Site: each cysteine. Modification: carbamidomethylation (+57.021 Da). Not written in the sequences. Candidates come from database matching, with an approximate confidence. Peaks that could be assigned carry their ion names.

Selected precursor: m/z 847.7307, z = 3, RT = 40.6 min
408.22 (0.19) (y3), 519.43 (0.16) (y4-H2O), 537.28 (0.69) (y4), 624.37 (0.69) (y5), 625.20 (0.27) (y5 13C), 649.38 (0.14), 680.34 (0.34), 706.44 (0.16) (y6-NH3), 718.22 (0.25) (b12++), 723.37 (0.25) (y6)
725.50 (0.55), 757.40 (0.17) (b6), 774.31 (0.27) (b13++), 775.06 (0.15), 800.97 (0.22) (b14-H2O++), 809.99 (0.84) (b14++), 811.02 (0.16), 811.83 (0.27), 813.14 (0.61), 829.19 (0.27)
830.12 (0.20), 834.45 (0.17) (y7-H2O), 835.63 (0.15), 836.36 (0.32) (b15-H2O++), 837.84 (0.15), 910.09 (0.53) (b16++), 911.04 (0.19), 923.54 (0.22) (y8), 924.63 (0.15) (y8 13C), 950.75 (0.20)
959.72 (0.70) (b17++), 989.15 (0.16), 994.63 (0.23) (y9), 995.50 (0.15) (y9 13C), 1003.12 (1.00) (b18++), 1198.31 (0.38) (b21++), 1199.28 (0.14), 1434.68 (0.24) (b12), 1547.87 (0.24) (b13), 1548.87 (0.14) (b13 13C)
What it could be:
1) VIDEWNSQEFDAIAAEVSENFK, probable, 90%
Formula: C113H165N27O40
Precursor mass error: -0.2 ppm
Explained intensity: 70%
Backbone bonds with an ion: 9 of 21
Measured neutral mass: 2540.170 Da

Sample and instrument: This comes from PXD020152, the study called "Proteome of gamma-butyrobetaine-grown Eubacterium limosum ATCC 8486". Sample organism: Eubacterium limosum. The digesting enzyme was trypsin. Run on Orbitrap Fusion. Fragment tolerance: 0.5 m/z.